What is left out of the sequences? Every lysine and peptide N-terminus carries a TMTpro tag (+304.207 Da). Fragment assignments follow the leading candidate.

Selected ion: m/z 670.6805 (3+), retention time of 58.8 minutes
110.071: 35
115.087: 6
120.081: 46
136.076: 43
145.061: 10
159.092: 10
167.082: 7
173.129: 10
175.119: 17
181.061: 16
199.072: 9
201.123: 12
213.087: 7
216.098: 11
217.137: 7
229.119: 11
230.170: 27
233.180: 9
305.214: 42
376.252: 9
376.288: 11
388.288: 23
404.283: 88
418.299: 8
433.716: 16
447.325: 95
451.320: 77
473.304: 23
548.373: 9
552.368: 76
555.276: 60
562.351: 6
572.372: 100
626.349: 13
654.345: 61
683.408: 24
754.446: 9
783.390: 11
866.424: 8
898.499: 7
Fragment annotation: 451.320 [y1], 552.368 [y2], 683.408 [y3], 754.446 [y4], 898.499 [y6], 404.283 [b1], 555.276 [b2], 654.345 [b3], 783.390 [b4], 866.424 [b5-H2O], 376.288 [a1], 626.349 [a3], 145.061 [int SG], 173.129 [int TV-CO], 201.123 [int TV], 216.098 [int SGA], 229.119 [int VE], 305.214 [intact tag]
Candidate: VC[Trioxidation]VETVESGAMTK
Match probability: 0.90
Modified residues: trioxidation on C2 | Molecular formula: C71[13C]14H146N16[15N]4O30S2 | Calculated monoisotopic mass: 2009.0306 Da | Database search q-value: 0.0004 | From protein: Isocitrate dehydrogenase [NADP], mitochondrial (IDH2, P48735) | Position in protein: 401-413 | Taxon: Homo sapiens | Precursor neutral mass: 2009.020 Da | Order taken from the database: T5-E7, S8-G9

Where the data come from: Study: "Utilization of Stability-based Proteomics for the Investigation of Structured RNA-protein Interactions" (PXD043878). Sample from Homo sapiens. The sample: strain: LNCaP; material: nuclear lysate. Proteins were subjected to digestion with trypsin. Spectra from Orbitrap Exploris 480, fragmentation method HCD.